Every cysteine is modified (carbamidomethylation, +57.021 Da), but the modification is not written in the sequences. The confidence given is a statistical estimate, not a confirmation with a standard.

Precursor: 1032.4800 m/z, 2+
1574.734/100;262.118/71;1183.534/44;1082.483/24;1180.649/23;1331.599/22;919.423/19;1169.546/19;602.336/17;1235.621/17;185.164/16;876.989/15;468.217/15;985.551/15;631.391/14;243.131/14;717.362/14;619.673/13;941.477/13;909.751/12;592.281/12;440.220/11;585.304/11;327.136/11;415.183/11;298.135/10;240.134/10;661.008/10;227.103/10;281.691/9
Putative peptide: FNLDPFFTYSDDQIWR (prob. 90%)
Modified residues: none | Molecular formula: C98H130N22O28 | Calculated mass: 2062.9425 Da | Intensity explained: 52% | Cleavages seen: 7 of 15 | Species: Caenorhabditis elegans | Order not fixed by the main ion series: F1-N2, L3-D4, P5-F7, S10-D11, Q13-R16
Assignments:
602.336	y4
717.362	y5
919.423	y7
1082.483	y8
1183.534	y9
592.281	y9(2+)
1574.734	y12
262.118	b2
585.304	y4-NH3

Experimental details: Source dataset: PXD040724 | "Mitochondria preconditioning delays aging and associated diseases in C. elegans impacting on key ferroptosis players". Taxon: Caenorhabditis elegans. Experimental condition: material: whole worms; extract: tryptic digest of worm lysate. Cleavage enzyme: trypsin. Acquisition instrument: Q Exactive.